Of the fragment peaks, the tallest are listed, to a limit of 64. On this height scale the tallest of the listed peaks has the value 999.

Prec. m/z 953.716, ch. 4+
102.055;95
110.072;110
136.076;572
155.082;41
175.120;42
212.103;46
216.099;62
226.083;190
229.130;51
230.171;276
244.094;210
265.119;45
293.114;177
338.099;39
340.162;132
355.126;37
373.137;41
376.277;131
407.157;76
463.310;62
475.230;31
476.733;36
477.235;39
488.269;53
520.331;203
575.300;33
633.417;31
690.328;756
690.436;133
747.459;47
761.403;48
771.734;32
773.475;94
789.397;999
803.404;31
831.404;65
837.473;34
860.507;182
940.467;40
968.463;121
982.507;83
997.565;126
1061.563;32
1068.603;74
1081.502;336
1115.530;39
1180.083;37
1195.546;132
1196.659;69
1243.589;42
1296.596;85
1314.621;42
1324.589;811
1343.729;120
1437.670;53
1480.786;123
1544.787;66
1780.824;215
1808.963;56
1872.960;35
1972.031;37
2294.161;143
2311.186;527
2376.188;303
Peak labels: y1 +K(tmt) (376.277), y2 +S (463.310), y3 +G (520.331), y4 +L (633.417), y5 +G (690.436), y6 +M(ox) (837.473), y8 +HS (1061.563), y12 (1544.787), y15 +TNL (1872.960), b3 +(tmt)-SGN (488.269), b4 +S (575.300), b5 +D (690.328), b6 +V (789.397), b8 +YE (1081.502), b9 +N (1195.546), b10 +E (1324.589), b11 +I (1437.670), y6-CH4SO (773.475), y7-CH4SO (860.507), y8-CH4SO (997.565), y9-CH4SO (1068.603), y10-CH4SO (1196.659), y11-CH4SO (1343.729), y12-CH4SO (1480.786), y15-CH4SO (1808.963), y16-CH4SO (1972.031), y20-CH4SO (2311.186), a6 (761.403), a10 (1296.596), int(PG) (155.082), int(PGG) (212.103), int(TN) (216.099), int(EN-H2O) (226.083), int(EN) (244.094), int(YT) (265.119), int(YE) (293.114), int(PGGQ) (340.162), int(ENE-H2O) (355.126), int(ENE) (373.137), int(YEN) (407.157), imm E (102.055), imm H (110.072), imm Y (136.076), whole tag (230.171)
Sequence: (tmt)-SGNSDVYENEIPGGQYTNLHFQAHSM(ox)GLGSK(tmt) - secure, 99%
Formula: C159[13C]8H253N43[15N]2O55S
Calculated mass: 3810.8313 Da
Explained intensity: 84%
Bonds covered: 17 of 30
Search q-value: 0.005
Protein match: Pyruvate carboxylase, mitochondrial (PC, P11498)
Species: Homo sapiens
Observed mass: 3810.835 Da

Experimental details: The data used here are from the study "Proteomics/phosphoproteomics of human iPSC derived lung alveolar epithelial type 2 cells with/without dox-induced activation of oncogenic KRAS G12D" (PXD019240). The sample under study is from Homo sapiens. Conditions of this sample: strain: iPSC line with NKX2-1 GFP and SFTPC tdTomato reporters; material: iPSC-derived alveolar epithelial type 2 cells; genotype: doxycycline-inducible KRAS G12D in AAVS1; extract: whole proteome; tmt mix: doxycycline vs vehicle. Protease used: trypsin. Note that the instrument was Q Exactive HF-X. Fragment peaks have been charge-reduced to 1+ wherever their charge could be determined.